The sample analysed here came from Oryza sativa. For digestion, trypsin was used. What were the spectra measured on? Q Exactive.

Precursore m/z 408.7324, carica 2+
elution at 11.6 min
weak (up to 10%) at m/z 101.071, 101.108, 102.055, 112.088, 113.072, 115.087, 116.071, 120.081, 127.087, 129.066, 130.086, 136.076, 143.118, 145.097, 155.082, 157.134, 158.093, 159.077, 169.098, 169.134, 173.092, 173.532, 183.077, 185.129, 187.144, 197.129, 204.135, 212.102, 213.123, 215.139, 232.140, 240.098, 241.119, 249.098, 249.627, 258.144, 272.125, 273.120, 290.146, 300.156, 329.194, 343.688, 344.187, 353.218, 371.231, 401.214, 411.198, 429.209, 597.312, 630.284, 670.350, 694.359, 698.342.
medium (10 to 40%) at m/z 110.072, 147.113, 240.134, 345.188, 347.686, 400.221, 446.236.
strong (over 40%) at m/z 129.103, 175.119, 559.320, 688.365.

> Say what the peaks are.
101.108: a1
102.055: immonium E
112.088: immonium R-NH3
158.093: y1-NH3
175.119: y1
240.134: b2-H2O
241.119: b2-NH3
258.144: b2
272.125: internal GVD
273.120: y2-NH3
290.146: y2
300.156: internal EIG
353.218: b3-H2O
371.231: b3
400.221: parent-NH3(2+)
429.209: y4-NH3
446.236: y4
559.320: y5
670.350: y6-H2O
688.365: y6

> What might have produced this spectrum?
KEIGVDR [99%]

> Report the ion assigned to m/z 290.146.
That's y2 at m/z 290.146, in other words the last 2 residues (DR), charge 1+.